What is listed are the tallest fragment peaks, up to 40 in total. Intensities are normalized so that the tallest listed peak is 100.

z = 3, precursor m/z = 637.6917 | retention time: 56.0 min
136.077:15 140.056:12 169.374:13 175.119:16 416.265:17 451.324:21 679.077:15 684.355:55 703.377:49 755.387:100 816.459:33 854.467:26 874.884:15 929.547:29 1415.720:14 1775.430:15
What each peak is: 175.119 [y1 +R]; 416.265 [y3 +LQ]; 703.377 [y6 +SAE]; 816.459 [y7 +L]; 929.547 [y8 +L]; 684.355 [b3 +(tmtpro)-YSE]; 755.387 [b4 +A]; 854.467 [b5 +V]; 136.077 [immonium Y]
Best hit: (tmtpro)-YSEAVQLLSAELQR - near certain, 99%
Elemental formula: C78[13C]7H140N20[15N]2O27; Theoretical neutral mass: 1910.0434 Da; Precursor error: +5.2 ppm; Matched intensity: 76%; Residues whose order the peaks leave open: Y1-E3, S9-E11, L12-Q13

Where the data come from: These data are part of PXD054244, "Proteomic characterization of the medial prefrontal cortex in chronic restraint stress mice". The sample under study is from Mus musculus. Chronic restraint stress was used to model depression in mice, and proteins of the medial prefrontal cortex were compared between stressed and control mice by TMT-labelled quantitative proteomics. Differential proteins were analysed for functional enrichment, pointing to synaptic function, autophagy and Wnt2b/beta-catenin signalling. Protease for the digest: trypsin. For these measurements the instrument was Orbitrap Fusion Lumos.